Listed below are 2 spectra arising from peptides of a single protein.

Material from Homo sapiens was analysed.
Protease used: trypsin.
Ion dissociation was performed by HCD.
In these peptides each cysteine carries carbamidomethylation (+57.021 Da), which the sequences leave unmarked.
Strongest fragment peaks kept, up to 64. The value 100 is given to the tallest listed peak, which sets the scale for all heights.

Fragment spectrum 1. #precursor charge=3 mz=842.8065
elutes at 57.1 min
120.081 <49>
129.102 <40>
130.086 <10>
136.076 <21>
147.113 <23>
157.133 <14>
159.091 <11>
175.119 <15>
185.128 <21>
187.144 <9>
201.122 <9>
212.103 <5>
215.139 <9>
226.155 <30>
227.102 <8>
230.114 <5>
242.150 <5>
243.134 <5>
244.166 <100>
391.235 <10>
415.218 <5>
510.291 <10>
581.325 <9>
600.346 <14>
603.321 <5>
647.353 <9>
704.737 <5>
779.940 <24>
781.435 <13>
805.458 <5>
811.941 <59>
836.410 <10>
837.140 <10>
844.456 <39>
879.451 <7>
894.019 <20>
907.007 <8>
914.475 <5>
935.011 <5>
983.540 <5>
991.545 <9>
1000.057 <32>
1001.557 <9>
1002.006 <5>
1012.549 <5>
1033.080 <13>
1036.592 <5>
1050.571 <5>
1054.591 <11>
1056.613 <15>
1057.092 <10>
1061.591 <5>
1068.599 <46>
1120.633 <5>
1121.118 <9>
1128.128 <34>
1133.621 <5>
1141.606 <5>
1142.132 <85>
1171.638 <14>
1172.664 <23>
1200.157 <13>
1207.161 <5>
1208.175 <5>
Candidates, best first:
1) LATELPDAELRRTLWSLVAFPK [0.99]
Marked peaks:
147.113  y1
244.166  y2
391.235  y3
894.019  y15^2
1000.057  y17^2
1056.613  y18^2
1121.118  y19^2
1171.638  y20^2
1207.161  y21^2
185.128  b2
415.218  b4
983.540  b17^2
1033.080  b18^2
1068.599  b19^2
1142.132  b20^2
129.102  y1-18
130.086  y1-17
226.155  y2-18
991.545  y17-17^2
510.291  b5-18
781.435  b14-18^2
1133.621  b20-17^2
157.133  a2
837.140  prec-17^3
187.144  internal TL-28
201.122  internal SL
215.139  internal TL
243.134  internal EL
120.081  imm. F
159.091  imm. W

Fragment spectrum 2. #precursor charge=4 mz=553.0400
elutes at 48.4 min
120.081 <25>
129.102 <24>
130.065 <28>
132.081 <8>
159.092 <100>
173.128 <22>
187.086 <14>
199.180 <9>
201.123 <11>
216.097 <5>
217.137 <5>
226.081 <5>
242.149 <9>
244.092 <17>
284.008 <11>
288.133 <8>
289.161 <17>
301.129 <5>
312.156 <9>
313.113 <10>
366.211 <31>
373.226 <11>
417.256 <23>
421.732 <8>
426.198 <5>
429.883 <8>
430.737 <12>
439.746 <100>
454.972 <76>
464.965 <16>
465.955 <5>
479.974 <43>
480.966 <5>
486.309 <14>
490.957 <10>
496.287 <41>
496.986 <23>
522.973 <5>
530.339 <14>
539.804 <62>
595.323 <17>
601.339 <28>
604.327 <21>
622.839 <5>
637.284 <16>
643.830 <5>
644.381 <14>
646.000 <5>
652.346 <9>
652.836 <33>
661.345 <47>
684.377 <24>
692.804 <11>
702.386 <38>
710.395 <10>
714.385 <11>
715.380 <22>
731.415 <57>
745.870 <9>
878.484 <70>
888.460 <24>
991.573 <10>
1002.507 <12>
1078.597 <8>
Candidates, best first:
1) KLMLDTWNESIFSNIKNR [0.99]
Marked peaks:
289.161  y2
417.256  y3
530.339  y4
644.381  y5
731.415  y6
366.211  y6^2
878.484  y7
439.746  y7^2
991.573  y8
496.287  y8^2
1078.597  y9
539.804  y9^2
604.327  y10^2
661.345  y11^2
373.226  b3
486.309  b4
601.339  b5
702.386  b6
888.460  b7
1002.507  b8
714.385  y6-17
430.737  y7-18^2
595.323  y10-18^2
652.346  y11-18^2
652.836  y11-17^2
745.870  y12-17^2
684.377  b6-18
173.128  internal SI-28
201.123  internal SI
216.097  internal NE-28
226.081  internal NE-18
244.092  internal NE
288.133  internal TW
301.129  internal WN
120.081  imm. F
159.092  imm. W

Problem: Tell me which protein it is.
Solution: Cullin-5 (CUL5, Q93034).

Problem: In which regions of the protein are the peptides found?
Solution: KLMLDTWNESIFSNIKNR (137-154), LATELPDAELRRTLWSLVAFPK (621-642).

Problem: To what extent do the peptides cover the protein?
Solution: A total of 40 of 780 residues (5%).